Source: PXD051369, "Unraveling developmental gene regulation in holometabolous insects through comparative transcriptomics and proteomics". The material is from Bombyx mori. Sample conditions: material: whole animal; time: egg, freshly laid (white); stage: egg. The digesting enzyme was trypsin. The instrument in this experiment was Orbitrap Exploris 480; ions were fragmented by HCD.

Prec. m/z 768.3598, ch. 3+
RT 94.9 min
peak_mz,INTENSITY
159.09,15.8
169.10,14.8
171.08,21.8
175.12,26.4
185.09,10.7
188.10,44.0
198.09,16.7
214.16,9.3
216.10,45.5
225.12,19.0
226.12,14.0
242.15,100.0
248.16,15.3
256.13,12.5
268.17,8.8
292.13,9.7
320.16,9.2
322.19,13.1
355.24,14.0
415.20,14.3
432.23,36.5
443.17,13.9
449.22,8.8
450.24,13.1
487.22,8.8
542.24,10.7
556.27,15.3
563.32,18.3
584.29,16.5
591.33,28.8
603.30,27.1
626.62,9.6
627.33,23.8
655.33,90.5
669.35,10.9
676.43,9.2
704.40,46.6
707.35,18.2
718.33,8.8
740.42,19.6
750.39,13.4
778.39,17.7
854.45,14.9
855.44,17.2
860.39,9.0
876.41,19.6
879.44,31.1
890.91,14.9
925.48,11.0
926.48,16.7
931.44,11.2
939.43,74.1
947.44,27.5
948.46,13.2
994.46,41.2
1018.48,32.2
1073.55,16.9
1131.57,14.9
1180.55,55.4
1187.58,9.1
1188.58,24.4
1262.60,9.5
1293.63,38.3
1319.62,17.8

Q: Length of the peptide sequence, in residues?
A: It has 21 residues.

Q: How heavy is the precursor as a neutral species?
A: 2302.058 Da, found by subtracting 1.00728 from the m/z and multiplying the difference by 3.

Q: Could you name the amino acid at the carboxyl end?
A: It is arginine (R).

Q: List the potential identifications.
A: LGPASPPYEEMLAASADHYQR (90%)

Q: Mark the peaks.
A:
  175.12 y1+
  603.30 y4+
  718.33 y5+
  876.41 y7+
  947.44 y8+
  1018.48 y9+
  1131.57 y10+
  1262.60 y11+
  890.91 y15++
  939.43 y16++
  268.17 b3+
  449.22 y3-NH3+

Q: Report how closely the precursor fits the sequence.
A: With a calculated m/z of 768.3636, the error comes to -4.9 ppm.